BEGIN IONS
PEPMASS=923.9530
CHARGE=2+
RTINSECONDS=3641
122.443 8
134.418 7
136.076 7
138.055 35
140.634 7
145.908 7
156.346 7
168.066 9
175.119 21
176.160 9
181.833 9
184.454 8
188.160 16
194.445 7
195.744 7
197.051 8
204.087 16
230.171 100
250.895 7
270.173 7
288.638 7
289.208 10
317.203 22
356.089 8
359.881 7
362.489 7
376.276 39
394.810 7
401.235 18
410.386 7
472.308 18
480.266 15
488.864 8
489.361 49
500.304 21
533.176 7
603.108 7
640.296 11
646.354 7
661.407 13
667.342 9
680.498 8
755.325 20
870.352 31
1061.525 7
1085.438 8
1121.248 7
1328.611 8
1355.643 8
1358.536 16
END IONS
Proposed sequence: [TMT6plex]-SYC[Carbamidomethyl]N[Deamidated]DQSTGDIK[TMT6plex] (99%)
PTMs: a TMT 6/10/11-plex tag on the N-terminus, carbamidomethylation on C3, deamidation on N4 and a TMT 6/10/11-plex tag on K12
Precursor mass error: +5.1 ppm
Intensity explained: 48%
Backbone bonds with an ion: 9 of 11
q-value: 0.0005
Source protein: Hypoxanthine-guanine phosphoribosyltransferase (Hprt1, P00493)
Position in protein: 104-115
Marked peaks:
- 376.276: y_1
- 489.361: y_2
- 661.407: y_4
- 317.203: b_1
- 480.266: b_2
- 640.296: b_3
- 755.325: b_4
- 870.352: b_5
- 1085.438: b_7
- 1358.536: b_10
- 289.208: a_1
- 136.076: imm Y
- 230.171: intact tag

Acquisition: Material from Mus musculus was analysed. Proteolysis was carried out with trypsin. The peptides were measured on Orbitrap Fusion Lumos.